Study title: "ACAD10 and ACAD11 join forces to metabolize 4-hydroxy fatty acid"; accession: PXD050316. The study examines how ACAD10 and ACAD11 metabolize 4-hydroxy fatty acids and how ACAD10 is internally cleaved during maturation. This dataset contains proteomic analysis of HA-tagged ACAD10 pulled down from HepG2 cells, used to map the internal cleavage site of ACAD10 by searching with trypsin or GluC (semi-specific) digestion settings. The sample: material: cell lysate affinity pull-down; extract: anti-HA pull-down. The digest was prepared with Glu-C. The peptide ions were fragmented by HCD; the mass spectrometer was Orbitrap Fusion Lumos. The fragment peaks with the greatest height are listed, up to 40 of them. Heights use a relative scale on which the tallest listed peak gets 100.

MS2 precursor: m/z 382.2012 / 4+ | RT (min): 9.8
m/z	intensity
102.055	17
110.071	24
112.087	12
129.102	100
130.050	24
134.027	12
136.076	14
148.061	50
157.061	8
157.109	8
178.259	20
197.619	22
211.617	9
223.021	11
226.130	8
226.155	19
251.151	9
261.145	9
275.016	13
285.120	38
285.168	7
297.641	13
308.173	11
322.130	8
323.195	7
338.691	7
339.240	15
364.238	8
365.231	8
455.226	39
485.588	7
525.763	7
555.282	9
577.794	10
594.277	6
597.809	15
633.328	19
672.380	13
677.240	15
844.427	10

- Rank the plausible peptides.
  AGRHGDSVRNSKIE
Reliability: 99%

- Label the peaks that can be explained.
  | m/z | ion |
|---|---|
| 102.055 | imm. E |
| 110.071 | imm. H |
| 112.087 | imm. R-NH3 |
| 130.050 | y1-H2O |
| 148.061 | y1 |
| 211.617 | b4²⁺ |
| 261.145 | y2 |
| 285.168 | b3 |
| 297.641 | b6²⁺ |
| 485.588 | y13³⁺ |
| 525.763 | b10²⁺ |
| 594.277 | b6 |
| 633.328 | b12²⁺ |

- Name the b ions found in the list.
  b3, b4, b6, b10 and b12.

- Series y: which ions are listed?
  y1, y2 and y13.

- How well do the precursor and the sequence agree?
  Calculated m/z 382.2012 implies an error of 0.0 ppm.

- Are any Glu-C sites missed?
  Missed cleavages: none.